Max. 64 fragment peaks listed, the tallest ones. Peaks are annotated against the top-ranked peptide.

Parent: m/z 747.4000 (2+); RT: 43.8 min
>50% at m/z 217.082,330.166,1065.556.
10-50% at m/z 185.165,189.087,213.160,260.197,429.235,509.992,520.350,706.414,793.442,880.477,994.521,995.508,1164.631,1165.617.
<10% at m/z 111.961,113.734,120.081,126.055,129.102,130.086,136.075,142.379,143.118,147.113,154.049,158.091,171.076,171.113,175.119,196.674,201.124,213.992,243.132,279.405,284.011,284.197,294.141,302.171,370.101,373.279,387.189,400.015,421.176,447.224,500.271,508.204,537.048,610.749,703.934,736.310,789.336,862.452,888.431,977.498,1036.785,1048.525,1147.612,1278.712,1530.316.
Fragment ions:
mz,ion
147.113,y1
260.197,y2
373.279,y3
520.350,y4
706.414,y6
793.442,y7
880.477,y8
994.521,y9
1065.556,y10
1164.631,y11
217.082,b2
330.166,b3
429.235,b4
500.271,b5
129.102,y1-H2O
130.086,y1-NH3
977.498,y9-NH3
1048.525,y10-NH3
189.087,a2
302.171,a3
143.118,internal VA-CO
171.113,internal VA
185.165,internal IV-CO
213.160,internal IV
243.132,internal EI
284.197,internal IVA
447.224,internal GEFI
120.081,F immonium
Sequences that fit:
- SEIVANSSGEFILK: very strong
Formula: C66H108N16O23 | Calculated mass: 1492.7773 Da | Precursor error: +5.4 ppm | Explained intensity: 77% | Cleavages seen: 11 of 13 | Observed mass: 1492.785 Da | Residues the ladder does not order: S1-E2, G9-E10

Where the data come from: This one is from Homo sapiens. enzyme=trypsin. Fragmentation technique: HCD.